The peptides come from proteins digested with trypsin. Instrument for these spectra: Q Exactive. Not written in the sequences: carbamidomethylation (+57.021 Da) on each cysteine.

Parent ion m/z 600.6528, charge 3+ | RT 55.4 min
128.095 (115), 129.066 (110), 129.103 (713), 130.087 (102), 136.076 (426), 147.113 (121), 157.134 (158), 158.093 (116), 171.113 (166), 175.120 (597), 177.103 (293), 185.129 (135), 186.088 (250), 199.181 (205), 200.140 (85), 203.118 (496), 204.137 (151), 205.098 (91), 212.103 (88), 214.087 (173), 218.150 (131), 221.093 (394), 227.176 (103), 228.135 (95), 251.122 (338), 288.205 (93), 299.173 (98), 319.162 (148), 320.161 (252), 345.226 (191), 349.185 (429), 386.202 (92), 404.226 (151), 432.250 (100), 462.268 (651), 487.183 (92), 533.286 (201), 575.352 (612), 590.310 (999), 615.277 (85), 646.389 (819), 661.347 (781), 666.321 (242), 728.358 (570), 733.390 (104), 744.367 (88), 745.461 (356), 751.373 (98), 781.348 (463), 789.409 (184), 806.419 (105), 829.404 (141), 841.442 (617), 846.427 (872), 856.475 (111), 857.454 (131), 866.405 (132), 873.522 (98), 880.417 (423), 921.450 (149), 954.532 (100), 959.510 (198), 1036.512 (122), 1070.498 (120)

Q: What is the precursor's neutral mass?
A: The expression (m/z − 1.00728) × 3 evaluates to 1798.937 Da.

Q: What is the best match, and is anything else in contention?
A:
* IKGDDQALIGQAGGMGLR [confident, 98%]

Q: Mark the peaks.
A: y1-NH3+ at 158.093 | y1+ at 175.120 | internal-AGG at 186.088 | y2+ at 288.205 | internal-IGQ at 299.173 | b6-H2O++ at 320.161 | y3+ at 345.226 | y5+ at 533.286 | y6+ at 590.310 | y7+ at 661.347 | b7+ at 728.358 | y15++ at 751.373 | y8+ at 789.409 | y9-NH3+ at 829.404 | b8+ at 841.442 | y9+ at 846.427 | b9+ at 954.532 | y10+ at 959.510

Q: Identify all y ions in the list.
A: y1, y2, y3, y5, y6, y7, y8, y9, y10 and y15.

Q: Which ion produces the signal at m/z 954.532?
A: What appears at m/z 954.532 is b9+, namely the first 9 residues (IKGDDQALI), charge 1+.